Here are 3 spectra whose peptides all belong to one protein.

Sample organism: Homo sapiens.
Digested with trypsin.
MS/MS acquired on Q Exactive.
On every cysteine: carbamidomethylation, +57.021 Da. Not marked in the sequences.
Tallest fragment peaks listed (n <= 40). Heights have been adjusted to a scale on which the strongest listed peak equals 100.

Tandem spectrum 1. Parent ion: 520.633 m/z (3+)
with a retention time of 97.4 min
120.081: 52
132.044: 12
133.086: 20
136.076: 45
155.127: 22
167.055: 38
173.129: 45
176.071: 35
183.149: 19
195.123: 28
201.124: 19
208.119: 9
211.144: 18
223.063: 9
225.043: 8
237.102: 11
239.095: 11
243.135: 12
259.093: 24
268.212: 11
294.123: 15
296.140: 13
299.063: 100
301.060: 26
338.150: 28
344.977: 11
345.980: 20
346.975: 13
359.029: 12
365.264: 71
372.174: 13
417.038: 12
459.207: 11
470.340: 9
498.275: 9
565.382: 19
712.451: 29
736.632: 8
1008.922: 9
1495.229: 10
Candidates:
* SLEEIYLFSLPIK[+8.0142] | 99%
Annotation: immonium F = 120.08, immonium Y = 136.08, y(1) = 155.13, a(2) = 173.13, b(2) = 201.12, y(2) = 268.21, y(3) = 365.26, internal-LEE = 372.17, b(4) = 459.21, y(5) = 565.38, y(6) = 712.45

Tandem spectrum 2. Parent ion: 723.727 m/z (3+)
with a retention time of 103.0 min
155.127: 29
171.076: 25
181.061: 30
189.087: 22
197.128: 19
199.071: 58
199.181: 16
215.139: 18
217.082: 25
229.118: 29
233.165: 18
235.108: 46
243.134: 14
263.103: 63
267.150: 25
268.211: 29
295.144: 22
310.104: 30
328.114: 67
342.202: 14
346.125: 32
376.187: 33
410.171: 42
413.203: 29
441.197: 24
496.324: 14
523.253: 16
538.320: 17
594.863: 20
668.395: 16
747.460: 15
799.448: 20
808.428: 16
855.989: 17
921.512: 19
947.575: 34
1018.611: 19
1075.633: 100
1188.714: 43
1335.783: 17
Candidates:
* ESEIIDFFLGASLK[+8.0142]DEVLK[+8.0142] | 99%
Annotation: y(1) = 155.13, a(2) = 189.09, b(2)-H2O = 199.07, internal-EI-CO = 215.14, b(2) = 217.08, internal-ID = 229.12, internal-DF-CO = 235.11, internal-EI = 243.13, internal-DF = 263.10, internal-FF-CO = 267.15, y(2) = 268.21, internal-FF = 295.14, b(3)-H2O = 328.11, internal-IID = 342.20, b(3) = 346.13, internal-IDF = 376.19, internal-DFF = 410.17, b(4)-H2O = 441.20, y(4) = 496.32, internal-IDFF = 523.25, y(10)^2+ = 538.32, y(11)^2+ = 594.86, y(12)^2+ = 668.40, y(6) = 747.46, y(14)^2+ = 799.45, y(15)^2+ = 855.99, y(8) = 947.58, y(9) = 1018.61, y(10) = 1075.63, y(11) = 1188.71, y(12) = 1335.78

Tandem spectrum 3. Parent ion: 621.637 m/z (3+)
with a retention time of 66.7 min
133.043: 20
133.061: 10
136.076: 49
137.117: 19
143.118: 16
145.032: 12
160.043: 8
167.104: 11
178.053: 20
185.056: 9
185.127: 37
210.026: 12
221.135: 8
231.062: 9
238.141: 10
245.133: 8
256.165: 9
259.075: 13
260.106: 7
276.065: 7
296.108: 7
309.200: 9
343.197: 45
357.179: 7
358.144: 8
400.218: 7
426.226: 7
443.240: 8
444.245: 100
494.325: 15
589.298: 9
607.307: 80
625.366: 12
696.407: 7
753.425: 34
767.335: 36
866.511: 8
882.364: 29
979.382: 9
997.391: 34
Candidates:
* K[+8.0142]LLMMAGIDDCYTSAR[+10.0083] | 99%
Annotation: immonium C(cam) = 133.04, immonium Y = 136.08, y(1) = 185.13, internal-DD = 231.06, internal-LM = 245.13, y(2) = 256.17, internal-MAG = 260.11, internal-DC = 276.07, y(3) = 343.20, internal-AGID = 357.18, y(4) = 444.25, b(4) = 494.33, y(5)-H2O = 589.30, y(5) = 607.31, b(5) = 625.37, b(6) = 696.41, b(7) = 753.43, y(6) = 767.34, b(8) = 866.51, y(7) = 882.36, y(8)-H2O = 979.38, y(8) = 997.39

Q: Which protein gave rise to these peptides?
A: Small ribosomal subunit protein uS5 (RPS2, P15880).

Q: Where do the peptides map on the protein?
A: SLEEIYLFSLPIK (77-89), ESEIIDFFLGASLKDEVLK (90-108), KLLMMAGIDDCYTSAR (212-227).

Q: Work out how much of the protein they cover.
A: They cover 48 of 293 residues (16%).